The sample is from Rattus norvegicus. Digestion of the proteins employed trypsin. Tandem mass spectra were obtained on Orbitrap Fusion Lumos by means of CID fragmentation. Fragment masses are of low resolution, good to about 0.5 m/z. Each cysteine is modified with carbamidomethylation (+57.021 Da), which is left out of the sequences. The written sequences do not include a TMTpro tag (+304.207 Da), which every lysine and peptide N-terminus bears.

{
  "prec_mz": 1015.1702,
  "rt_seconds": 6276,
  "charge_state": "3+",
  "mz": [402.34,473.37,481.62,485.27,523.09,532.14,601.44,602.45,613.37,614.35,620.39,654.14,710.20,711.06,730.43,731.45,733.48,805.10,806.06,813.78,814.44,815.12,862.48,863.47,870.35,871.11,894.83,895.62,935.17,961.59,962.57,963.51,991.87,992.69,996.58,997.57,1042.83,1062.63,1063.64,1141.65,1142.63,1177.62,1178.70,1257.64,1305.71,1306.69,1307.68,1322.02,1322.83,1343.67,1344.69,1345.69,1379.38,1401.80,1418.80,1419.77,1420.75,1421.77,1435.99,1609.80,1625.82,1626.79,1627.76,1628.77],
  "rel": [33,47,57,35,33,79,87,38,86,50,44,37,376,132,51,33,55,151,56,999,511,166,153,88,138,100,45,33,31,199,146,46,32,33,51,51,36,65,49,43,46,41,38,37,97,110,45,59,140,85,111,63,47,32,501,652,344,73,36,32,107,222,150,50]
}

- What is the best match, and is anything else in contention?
  - EGELEVTDQLPGQSDQPWEQALNR (prob. 99%)

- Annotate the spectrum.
  m/z 402.34: y3
m/z 601.44: y5
m/z 620.39: b3
m/z 730.43: y6
m/z 733.48: b4
m/z 813.78: y14++
m/z 862.48: b5
m/z 863.47: b5 isotope
m/z 870.35: y15++
m/z 961.59: b6
m/z 962.57: b6 isotope
m/z 996.58: y8-NH3
m/z 1062.63: b7
m/z 1063.64: b7 isotope
m/z 1141.65: y9
m/z 1177.62: b8
m/z 1178.70: b8 isotope
m/z 1305.71: b9 or y23++
m/z 1343.67: y11
m/z 1401.80: b10-NH3
m/z 1418.80: b10
m/z 1625.82: y14